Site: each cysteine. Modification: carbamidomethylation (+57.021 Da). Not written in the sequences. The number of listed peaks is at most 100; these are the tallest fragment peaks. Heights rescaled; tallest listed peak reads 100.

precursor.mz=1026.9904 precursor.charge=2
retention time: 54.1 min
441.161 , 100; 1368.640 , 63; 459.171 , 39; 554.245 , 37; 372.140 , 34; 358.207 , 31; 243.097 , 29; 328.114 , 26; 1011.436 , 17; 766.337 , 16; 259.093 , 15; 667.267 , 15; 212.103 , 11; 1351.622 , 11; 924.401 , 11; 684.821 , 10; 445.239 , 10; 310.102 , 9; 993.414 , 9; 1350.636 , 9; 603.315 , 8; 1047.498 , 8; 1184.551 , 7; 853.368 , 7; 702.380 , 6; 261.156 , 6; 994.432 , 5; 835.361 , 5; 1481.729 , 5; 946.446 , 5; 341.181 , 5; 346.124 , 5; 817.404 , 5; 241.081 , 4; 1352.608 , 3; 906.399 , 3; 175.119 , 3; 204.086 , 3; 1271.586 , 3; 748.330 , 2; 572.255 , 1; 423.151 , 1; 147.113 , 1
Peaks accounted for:
y1	147.113
y2	261.156
y3	358.207
y4	445.239
y6	603.315
y7	702.380
y8	817.404
y9	946.446
y10	1047.498
y11	1184.551
y12	1271.586
y13	1368.640
y13²⁺	684.821
y14	1481.729
b2	243.097
b3	372.140
b4	459.171
b5	572.255
y3-NH3	341.181
y13-H2O	1350.636
b4-H2O	441.161
b5-H2O	554.245
int(PN)	212.103
int(EE-H2O)	241.081
int(EE)	259.093
int(EES-H2O)	328.114
int(EES)	346.124
int(PSHTED)	667.267
Peptide: [+42.0106]-AEESLLPSHTEDVSASPNK, 0.99
Modifications: acetylation on the N-terminus | Chemical formula: C86H137N23O35 | Monoisotopic mass: 2051.9647 Da | Intensity explained: 83% | Bonds covered: 16 of 18 | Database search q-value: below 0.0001 | Measured neutral mass: 2051.966 Da | Order not shown by the fragments: A1-E2, S14-A15

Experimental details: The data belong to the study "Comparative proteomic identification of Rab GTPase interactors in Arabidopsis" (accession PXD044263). The biological source of the sample is Arabidopsis thaliana. Recorded for this sample: strain: Col-0; material: roots; treatment: naphthyl acetic acid; dose: 5 µM; time: 3 days after treatment (17 days growth); medium: 0.3x Murashige and Skoog, 1% sucrose, liquid; extract: anti-GFP co-immunoprecipitation of crosslinked microsomes. Enzyme: trypsin. MS/MS acquired on Q Exactive.